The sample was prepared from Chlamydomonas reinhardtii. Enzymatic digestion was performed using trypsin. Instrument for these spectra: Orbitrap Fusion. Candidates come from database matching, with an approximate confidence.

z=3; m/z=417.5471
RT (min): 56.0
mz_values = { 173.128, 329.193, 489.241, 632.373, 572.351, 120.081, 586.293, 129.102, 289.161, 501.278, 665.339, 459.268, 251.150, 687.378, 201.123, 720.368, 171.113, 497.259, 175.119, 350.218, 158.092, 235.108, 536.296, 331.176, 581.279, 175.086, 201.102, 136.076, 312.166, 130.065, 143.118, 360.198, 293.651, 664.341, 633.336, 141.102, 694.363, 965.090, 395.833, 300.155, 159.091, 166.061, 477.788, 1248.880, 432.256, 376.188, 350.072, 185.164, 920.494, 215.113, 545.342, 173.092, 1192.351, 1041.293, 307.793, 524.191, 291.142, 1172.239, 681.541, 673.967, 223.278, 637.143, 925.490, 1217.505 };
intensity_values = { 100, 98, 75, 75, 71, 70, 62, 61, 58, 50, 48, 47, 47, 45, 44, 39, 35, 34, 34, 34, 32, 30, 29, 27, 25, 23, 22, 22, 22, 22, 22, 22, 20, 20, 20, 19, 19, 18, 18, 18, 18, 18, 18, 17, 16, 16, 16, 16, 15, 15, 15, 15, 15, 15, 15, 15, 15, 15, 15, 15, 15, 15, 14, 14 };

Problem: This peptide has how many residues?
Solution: It contains 11 residues.

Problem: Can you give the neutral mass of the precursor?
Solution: Mass (neutral) 1249.619 Da, computed as (m/z − 1.00728) × 3.

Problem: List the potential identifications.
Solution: IHVWEPAEGGR (prob. 0.99)

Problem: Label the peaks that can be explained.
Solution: 175.119 y1, 289.161 y3, 489.241 y5, 586.293 y6, 293.651 y6 2+, 251.150 b2, 350.218 b3, 536.296 b4, 665.339 b5, 158.092 y1-NH3, 215.113 y2-NH3, 159.091 immonium W

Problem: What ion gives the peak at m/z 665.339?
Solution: Peak m/z 665.339 -> b5: the first 5 residues (IHVWE), charge 1+.

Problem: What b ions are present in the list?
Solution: b2, b3, b4 and b5.

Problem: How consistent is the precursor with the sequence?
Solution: The expected m/z is 417.5474, making the error -0.7 ppm.